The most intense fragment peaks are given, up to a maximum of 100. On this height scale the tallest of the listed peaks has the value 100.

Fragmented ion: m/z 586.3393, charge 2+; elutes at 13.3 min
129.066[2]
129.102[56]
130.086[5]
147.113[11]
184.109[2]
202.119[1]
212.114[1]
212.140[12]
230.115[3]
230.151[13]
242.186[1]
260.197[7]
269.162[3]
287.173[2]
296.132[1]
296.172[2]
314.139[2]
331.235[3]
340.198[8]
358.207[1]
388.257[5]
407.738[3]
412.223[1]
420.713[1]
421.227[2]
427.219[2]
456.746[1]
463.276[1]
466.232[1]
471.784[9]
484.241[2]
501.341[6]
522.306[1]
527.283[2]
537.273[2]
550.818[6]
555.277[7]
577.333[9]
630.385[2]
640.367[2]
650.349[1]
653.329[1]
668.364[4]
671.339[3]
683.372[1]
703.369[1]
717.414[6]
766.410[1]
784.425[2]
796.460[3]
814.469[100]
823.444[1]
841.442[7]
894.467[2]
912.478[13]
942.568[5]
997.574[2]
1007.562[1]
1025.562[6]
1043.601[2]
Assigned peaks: {"147.113": "y1 +K", "260.197": "y2 +L", "331.235": "y3 +A", "388.257": "y4 +G", "501.341": "y5 +L", "630.385": "y6 +E", "717.414": "y7 +S", "814.469": "y8 +P", "407.738": "y8++", "942.568": "y9 +K", "471.784": "y9++", "1043.601": "y10 +T", "522.306": "y10++", "550.818": "y11++ +G", "129.066": "b2 +AG", "230.115": "b3 +T", "358.207": "b4 +K", "671.339": "b7 +PSE", "784.425": "b8 +L", "841.442": "b9 +G", "421.227": "b9++", "912.478": "b10 +A", "456.746": "b10++", "1025.562": "b11 +L", "129.102": "y1-H2O", "130.086": "y1-NH3", "242.186": "y2-H2O", "796.460": "y8-H2O", "463.276": "y9-NH3++", "340.198": "b4-H2O", "653.329": "b7-H2O", "766.410": "b8-H2O", "823.444": "b9-H2O", "412.223": "b9-H2O++", "894.467": "b10-H2O", "1007.562": "b11-H2O", "202.119": "a3", "997.574": "a11", "577.333": "precursor-H2O++", "212.140": "TK-H2O internal", "230.151": "TK internal", "269.162": "GTK-H2O internal", "287.173": "GTK internal", "427.219": "PSEL internal", "484.241": "PSELG internal", "555.277": "PSELGA internal"}
First choice: AGTKPSELGALK
Est. probability: 99%
PTMs: none | Formula: C51H90N14O17 | Theoretical neutral mass: 1170.6608 Da | Bond coverage: 11 of 11 | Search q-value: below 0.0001 | From protein: Translation initiation factor 5A (eif5a, Q6LYN8) | Protein positions: 2-13 | Taxon: Methanococcus maripaludis | Observed mass: 1170.664 Da | Order not fixed by the main ion series: none

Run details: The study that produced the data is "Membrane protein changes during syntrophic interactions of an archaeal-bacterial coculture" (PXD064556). The study covers Nitratidesulfovibrio vulgaris str. Hildenborough and Methanococcus maripaludis S2. Experimental condition: treatment: monoculture; material: whole cells; medium: CCMA medium, anaerobic, 37 °C; time: stationary phase. The peptides come from proteins digested with trypsin. The mass spectrometer used was Orbitrap Exploris 480, with HCD as the fragmentation method.